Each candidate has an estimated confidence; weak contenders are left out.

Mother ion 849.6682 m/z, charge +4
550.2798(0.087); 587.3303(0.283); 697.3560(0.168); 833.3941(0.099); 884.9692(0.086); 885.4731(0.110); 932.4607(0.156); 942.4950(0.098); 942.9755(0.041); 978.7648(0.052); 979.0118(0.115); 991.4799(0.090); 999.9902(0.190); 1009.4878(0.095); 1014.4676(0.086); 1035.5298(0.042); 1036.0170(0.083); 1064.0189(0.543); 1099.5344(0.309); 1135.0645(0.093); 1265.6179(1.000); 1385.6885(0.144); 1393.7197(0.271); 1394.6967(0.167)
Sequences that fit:
1) GNWQDKVEGLAAGADDYLVKPFQFEELEAR	0.90
Monoisotopic mass: 3394.6470 Da
Mass error: -1.0 ppm
Share of listed intensity explained: 70%
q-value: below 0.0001
Protein: Two component system DNA-binding transcriptional dual regulator (phoP, Q88NM1)
Position in protein: 82-111
Organism: Pseudomonas putida
Measured neutral mass: 3394.644 Da
Ions assigned: y11++ (697.36); y14++ (884.97); y14++ isotope (885.47); y15++ (942.50); y16-NH3++ (991.48); y16++ (999.99); b9 (1014.47); y17++ (1035.53); y18++ (1064.02); y19++ (1099.53); y20++ (1135.06); y10 (1265.62); y11 (1393.72)

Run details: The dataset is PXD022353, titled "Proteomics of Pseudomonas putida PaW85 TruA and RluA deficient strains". Sampled organism(s): Pseudomonas putida KT2440. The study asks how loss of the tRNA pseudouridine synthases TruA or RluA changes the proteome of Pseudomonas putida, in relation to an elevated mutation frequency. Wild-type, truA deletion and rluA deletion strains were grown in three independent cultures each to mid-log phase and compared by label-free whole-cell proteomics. Recorded for this sample: strain: PaW85 (KT2440 isogenic); material: whole cells; genotype: rluA deletion; medium: M9 glucose + casamino acids; time: mid-log phase. The protease here was trypsin. MS used: LTQ Orbitrap XL.